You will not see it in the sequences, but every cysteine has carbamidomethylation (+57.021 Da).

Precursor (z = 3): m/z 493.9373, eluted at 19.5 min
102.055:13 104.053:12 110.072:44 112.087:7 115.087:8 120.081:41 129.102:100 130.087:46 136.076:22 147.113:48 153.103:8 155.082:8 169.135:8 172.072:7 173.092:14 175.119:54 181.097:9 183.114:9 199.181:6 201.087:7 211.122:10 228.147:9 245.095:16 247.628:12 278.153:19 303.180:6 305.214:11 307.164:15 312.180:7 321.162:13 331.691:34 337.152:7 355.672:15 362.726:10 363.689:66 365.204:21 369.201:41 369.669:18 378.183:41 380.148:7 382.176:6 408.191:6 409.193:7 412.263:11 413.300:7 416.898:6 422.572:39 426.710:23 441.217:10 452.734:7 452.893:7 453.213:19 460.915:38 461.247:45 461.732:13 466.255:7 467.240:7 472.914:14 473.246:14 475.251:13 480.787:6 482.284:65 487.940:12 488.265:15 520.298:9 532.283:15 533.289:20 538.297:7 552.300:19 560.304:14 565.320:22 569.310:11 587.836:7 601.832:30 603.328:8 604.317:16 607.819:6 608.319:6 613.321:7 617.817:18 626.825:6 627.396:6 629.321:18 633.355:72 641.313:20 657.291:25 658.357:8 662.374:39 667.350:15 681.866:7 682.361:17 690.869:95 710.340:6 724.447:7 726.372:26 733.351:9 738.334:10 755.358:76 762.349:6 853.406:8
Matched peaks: {"147.113": "y1 +K", "278.153": "y2 +M", "441.217": "y3 +Y", "657.291": "y5 +SE", "853.406": "y7 +PV", "569.310": "y9++ +RK", "633.355": "y10++ +K", "422.572": "y10+++", "690.869": "y11++ +D", "460.915": "y11+++", "627.396": "b5", "724.447": "b6 +P", "362.726": "b6++", "412.263": "b7++ +V", "520.298": "b9++ +SE", "601.832": "b10++ +Y", "667.350": "b11++ +M", "129.102": "y1-H2O", "130.087": "y1-NH3", "560.304": "y9-H2O++", "681.866": "y11-H2O++", "682.361": "y11-NH3++", "488.265": "precursor-NH3+++", "380.148": "int SEY", "413.300": "int KRK", "102.055": "imm. E", "104.053": "imm. M", "112.087": "imm. R-NH3", "136.076": "imm. Y", "461.247": "y11+++ iso1"}
ID: VDKRKPVSEYMK
Posterior probability: 99%
PTMs: none | Calculated mass: 1478.7915 Da | Error: -1.0 ppm | Cleavages seen: 9 of 11 | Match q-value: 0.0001 | From protein: Oxalate oxidoreductase subunit beta (Moth_1591, Q2RI42) | Measured neutral mass: 1478.790 Da | Order taken from the database: R4-K5, S8-E9
Probably mixed in: ARHEFNPM(ox)LGHR (3+), giving y1 175.119, b2 228.147, y2 312.180, b3 365.204, y3 369.201, y4 482.284, y5 629.321, b5 641.313, y6 726.372, b6 755.358

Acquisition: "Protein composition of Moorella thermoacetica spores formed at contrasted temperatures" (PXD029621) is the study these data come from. The sample was prepared from Moorella thermoacetica ATCC 39073. The sample: strain: ATCC 39073; material: spores; treatment: sporulation at 55 °C; medium: meat liver agar; extract: total spore protein extract. The digestion used trypsin. The measurements used Exactive Plus as the mass spectrometer and HCD for fragmentation.